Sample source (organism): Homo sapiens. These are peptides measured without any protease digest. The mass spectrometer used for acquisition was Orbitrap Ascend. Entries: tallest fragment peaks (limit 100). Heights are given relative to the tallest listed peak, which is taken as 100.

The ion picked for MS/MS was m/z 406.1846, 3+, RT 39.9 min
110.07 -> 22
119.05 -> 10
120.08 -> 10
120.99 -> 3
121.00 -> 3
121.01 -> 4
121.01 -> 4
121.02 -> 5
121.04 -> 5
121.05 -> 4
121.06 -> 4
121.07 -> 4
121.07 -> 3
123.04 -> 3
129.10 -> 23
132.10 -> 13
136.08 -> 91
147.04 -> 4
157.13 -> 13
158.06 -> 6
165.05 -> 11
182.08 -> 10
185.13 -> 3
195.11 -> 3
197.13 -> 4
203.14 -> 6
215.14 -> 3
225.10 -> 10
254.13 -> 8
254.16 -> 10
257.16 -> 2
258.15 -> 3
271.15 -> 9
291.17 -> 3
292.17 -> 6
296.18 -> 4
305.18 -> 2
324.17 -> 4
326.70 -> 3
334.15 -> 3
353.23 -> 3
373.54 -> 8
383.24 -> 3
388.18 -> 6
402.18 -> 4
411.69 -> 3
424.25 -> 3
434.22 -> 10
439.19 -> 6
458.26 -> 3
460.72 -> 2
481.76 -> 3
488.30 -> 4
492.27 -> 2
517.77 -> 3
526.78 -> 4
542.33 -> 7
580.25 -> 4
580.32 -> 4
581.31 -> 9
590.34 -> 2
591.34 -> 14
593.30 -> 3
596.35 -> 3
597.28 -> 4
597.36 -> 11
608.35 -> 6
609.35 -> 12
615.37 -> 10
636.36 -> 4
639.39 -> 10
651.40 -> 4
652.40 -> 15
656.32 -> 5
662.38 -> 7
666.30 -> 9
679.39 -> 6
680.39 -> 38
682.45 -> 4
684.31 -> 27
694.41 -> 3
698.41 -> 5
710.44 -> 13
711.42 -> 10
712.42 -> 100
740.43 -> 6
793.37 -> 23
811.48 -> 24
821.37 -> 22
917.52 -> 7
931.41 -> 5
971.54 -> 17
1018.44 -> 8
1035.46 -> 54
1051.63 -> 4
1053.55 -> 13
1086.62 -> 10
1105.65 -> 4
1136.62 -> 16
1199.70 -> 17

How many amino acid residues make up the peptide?
The peptide has 9 residues.

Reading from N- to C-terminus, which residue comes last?
Y = tyrosine.

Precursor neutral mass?
Computed: 1215.532 Da. Method: (m/z − 1.00728) × 3.

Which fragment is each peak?
110.07: imm(H); 136.08: imm(Y); 182.08: y1; 254.13: b2-NH3; 271.15: b2; 324.17: internal SHV; 334.15: b5-NH3++; 402.18: b6-H2O++; 434.22: b3; 439.19: internal SHVD; 460.72: b7++; 580.25: b4-NH3; 597.28: b4; 656.32: a5; 666.30: b5-H2O; 684.31: b5; 793.37: a6; 821.37: b6; 1018.44: b8-NH3; 1035.46: b8

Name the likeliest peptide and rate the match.
NRYYSHVDY (very high)

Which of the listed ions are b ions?
b2, b3, b4, b5, b6, b7 and b8.

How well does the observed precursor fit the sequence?
Expected m/z 406.1842; deviation +0.9 ppm.